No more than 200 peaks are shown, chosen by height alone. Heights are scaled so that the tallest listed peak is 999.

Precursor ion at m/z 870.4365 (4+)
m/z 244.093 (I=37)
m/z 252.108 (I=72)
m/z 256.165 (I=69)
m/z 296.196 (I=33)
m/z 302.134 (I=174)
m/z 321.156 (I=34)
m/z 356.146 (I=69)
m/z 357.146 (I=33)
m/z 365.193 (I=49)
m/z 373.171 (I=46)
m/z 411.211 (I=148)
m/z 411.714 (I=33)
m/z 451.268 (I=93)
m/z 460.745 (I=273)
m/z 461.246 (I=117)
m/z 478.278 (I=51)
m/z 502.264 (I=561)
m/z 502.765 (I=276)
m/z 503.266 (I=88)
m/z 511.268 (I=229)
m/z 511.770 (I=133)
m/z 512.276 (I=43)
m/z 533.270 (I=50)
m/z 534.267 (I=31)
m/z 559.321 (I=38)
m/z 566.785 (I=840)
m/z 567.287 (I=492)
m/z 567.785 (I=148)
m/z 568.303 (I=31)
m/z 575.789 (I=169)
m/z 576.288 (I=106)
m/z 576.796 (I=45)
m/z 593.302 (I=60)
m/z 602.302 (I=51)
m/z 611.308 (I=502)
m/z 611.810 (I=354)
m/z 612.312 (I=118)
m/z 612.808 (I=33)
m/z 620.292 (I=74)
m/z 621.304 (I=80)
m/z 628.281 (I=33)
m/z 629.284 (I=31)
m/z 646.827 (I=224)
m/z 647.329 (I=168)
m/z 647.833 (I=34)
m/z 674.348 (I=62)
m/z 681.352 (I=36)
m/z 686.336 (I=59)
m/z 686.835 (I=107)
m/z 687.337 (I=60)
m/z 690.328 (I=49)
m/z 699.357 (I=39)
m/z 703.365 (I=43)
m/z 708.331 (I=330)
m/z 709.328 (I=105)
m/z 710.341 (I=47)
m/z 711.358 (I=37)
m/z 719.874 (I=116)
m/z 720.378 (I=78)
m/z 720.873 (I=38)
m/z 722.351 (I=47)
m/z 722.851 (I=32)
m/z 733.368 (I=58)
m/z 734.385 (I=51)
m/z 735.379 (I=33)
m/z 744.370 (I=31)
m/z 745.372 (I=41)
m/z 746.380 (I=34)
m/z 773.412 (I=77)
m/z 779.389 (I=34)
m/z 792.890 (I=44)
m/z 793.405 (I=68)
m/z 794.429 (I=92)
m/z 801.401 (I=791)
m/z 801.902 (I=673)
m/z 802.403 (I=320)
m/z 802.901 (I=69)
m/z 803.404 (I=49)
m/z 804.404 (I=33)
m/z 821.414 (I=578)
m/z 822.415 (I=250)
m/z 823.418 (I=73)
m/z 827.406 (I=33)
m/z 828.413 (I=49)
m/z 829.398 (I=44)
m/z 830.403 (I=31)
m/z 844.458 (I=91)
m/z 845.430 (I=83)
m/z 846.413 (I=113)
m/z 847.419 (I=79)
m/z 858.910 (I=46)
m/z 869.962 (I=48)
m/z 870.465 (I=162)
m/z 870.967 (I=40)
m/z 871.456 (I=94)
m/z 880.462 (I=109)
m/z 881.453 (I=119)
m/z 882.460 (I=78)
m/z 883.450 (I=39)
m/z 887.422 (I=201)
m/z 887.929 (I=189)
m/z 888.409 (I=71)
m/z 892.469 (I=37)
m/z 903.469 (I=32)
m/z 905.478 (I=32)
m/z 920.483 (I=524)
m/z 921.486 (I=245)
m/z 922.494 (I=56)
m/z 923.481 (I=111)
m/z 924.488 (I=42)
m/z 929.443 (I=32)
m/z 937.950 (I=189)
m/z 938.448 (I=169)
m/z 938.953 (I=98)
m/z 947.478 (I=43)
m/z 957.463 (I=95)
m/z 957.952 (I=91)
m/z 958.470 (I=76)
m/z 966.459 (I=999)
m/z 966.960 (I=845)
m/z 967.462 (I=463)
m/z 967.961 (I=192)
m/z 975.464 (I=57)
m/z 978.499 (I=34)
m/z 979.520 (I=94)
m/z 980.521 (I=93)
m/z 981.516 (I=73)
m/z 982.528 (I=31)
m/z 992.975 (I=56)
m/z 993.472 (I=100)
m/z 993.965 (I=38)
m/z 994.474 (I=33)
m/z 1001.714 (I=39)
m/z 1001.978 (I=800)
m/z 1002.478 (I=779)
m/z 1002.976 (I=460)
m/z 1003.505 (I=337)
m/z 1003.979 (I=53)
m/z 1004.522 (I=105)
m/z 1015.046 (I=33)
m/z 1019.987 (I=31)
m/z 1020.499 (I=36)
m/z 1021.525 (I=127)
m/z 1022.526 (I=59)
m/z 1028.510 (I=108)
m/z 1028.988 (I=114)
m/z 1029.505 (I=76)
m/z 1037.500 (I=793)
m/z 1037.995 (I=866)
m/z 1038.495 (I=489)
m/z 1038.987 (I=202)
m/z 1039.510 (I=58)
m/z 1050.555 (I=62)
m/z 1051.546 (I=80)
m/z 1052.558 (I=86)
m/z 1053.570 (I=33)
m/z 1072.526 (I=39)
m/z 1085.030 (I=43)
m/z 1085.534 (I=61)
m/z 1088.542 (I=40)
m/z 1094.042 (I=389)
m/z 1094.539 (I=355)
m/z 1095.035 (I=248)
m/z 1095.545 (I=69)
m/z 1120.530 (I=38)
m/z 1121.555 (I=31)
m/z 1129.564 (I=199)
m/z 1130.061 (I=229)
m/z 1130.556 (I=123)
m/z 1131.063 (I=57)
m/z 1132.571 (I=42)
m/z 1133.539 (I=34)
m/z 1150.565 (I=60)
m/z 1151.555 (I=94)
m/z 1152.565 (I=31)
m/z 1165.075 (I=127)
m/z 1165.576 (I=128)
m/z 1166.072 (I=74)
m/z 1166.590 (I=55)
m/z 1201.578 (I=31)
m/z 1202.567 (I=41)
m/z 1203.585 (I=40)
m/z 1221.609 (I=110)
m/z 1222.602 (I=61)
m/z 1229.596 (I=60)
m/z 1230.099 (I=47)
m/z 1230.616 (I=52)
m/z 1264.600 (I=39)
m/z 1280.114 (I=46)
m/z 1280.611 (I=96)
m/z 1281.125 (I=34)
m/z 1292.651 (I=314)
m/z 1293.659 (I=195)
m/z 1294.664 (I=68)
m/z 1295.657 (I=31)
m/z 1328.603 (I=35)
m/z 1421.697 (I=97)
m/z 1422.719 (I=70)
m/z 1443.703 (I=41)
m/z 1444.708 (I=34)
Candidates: {"HNLLDDIVTEAALAAGTGDYPFRDELTELYR": "99%"}
Mods: none
Formula: C154H236N40O52
Theoretical neutral mass: 3477.7052 Da
Intensity explained: 82%
Bonds covered: 23 of 30
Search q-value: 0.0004
Protein match: Exoribonuclease II (RNB)-family protein (Rmet_3056, Q1LIU8)
Taxon: Cupriavidus metallidurans
Ion assignments:
966.459,y16++
1037.995,y18++ 13C
966.960,y16++ 13C
566.785,b10-H2O++
1001.978,y17++
1037.500,y18++
801.401,y12++
1002.478,y17++ 13C
801.902,y12++ 13C
821.414,b7+
502.264,b9-H2O++
920.483,b8+
611.308,b11++
567.287,b10-H2O++ 13C
1038.495,y18++ 13C2
967.462,y16++ 13C2
1002.976,y17++ 13C2
1094.042,y19++
1094.539,y19++ 13C
611.810,b11++ 13C
1003.505,b9-H2O+
708.331,b6+
802.403,y12++ 13C2
1292.651,b12+
502.765,b9-H2O++ 13C
460.745,b8++
822.415,b7+ 13C
1095.035,y19++ 13C2
921.486,b8+ 13C
511.268,b9++
1130.061,y20++ 13C
646.827,b12++
887.422,y14++
1129.564,y20++
1293.659,b12+ 13C
967.961,y16++ 13C3
937.950,y15++
887.929,y14++ 13C
302.134,int TEA
575.789,b10++
938.448,y15++ 13C
647.329,b12++ 13C
411.211,b7++
567.785,b10-H2O++ 13C2
511.770,b9++ 13C
1165.576,y21++ 13C
1165.075,y21++
1021.525,b9+
1130.556,y20++ 13C2
612.312,b11++ 13C2
461.246,b8++ 13C
719.874,y11++
1028.988,y18-NH3++
923.481,y7+
1221.609,b11+
576.288,b10++ 13C
709.328,b6+ 13C
993.472,y17-NH3++
938.953,y15++ 13C2
1421.697,y11-NH3+
1280.611,y23++ 13C
957.463,y16-H2O++
451.268,y3+
794.429,y6+
957.952,y16-NH3++
503.266,b9-H2O++ 13C2
720.378,y11++ 13C
1166.072,y21++ 13C2
823.418,b7+ 13C2
252.108,b2+
1095.545,y19++ 13C3
802.901,y12++ 13C3
256.165,int AAL
1294.664,b12+ 13C2
1085.534,y19-H2O++ 13C
1222.602,b11+ 13C
1150.565,b10+
593.302,b5+
1229.596,y22++
1022.526,b9+ 13C
1131.063,y20++ 13C3
922.494,b8+ 13C2
992.975,y17-H2O++
478.278,b4+
602.302,b11-H2O++
365.193,b3+
690.328,b6-H2O+
1230.099,y22++ 13C
373.171,int TEAA
858.910,y13++
1280.114,y23++
792.890,y12-NH3++
512.276,b9++ 13C2
703.365,b13++
1085.030,y19-H2O++
1132.571,b10-H2O+
924.488,y7+ 13C
1443.703,y26++
1203.585,b11-H2O+
720.873,y11++ 13C2
711.358,y11-NH3++
681.352,y5+
321.156,y2-NH3+
779.389,y28++++
647.833,b12++ 13C2
1133.539,b10-NH3+
612.808,b11++ 13C3
411.714,b7++ 13C
903.469,b8-NH3+
929.443,y15-NH3++
905.478,y7-H2O+
1295.657,b12+ 13C3

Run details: Organism(s): Cupriavidus metallidurans CH34. Sample conditions: medium: Tris-buffered mineral salt medium with sodium gluconate. Digestion: trypsin. Measured on Orbitrap Exploris 480 (HCD).